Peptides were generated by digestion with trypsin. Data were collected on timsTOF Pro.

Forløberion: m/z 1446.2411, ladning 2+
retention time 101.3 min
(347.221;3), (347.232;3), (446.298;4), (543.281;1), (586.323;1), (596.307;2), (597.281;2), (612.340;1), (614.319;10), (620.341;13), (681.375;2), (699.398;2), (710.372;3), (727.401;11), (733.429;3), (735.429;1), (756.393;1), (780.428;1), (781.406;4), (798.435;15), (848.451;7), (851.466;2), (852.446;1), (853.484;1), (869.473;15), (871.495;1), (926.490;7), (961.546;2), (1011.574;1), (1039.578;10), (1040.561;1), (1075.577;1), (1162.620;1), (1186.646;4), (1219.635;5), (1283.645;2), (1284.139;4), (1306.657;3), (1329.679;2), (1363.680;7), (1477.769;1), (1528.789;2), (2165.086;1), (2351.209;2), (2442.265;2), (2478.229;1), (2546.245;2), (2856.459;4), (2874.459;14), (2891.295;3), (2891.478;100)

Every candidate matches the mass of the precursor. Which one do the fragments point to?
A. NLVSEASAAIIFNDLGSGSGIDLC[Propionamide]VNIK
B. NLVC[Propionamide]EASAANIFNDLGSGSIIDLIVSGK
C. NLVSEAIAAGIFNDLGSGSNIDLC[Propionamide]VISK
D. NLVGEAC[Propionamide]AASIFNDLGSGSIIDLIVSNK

C
Series b and y, matched ions: 4 for A, 0 for B, 22 for C and 0 for D.

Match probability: 99%
Ions assigned: 347.232 = y3 | 446.298 = y4 | 543.281 = b5 | 586.323 = a6 | 596.307 = b6-H2O | 597.281 = b6-NH3 | 614.319 = b6 | 620.341 = y5 | 710.372 = b7-NH3 | 727.401 = b7 | 733.429 = y6 | 780.428 = b8-H2O | 781.406 = b8-NH3 | 798.435 = b8 | 848.451 = y7 | 851.466 = b9-H2O | 852.446 = b9-NH3 | 869.473 = b9 | 926.490 = b10 | 961.546 = y8 | 1039.578 = b11 | 1075.577 = y9 | 1162.620 = y10 | 1186.646 = b12 | 1219.635 = y11 | 1283.645 = b13-NH3 | 1306.657 = y12 | 1363.680 = y13 | 1528.789 = b15 | 2165.086 = y21 | 2478.229 = y24 | 2891.478 = parent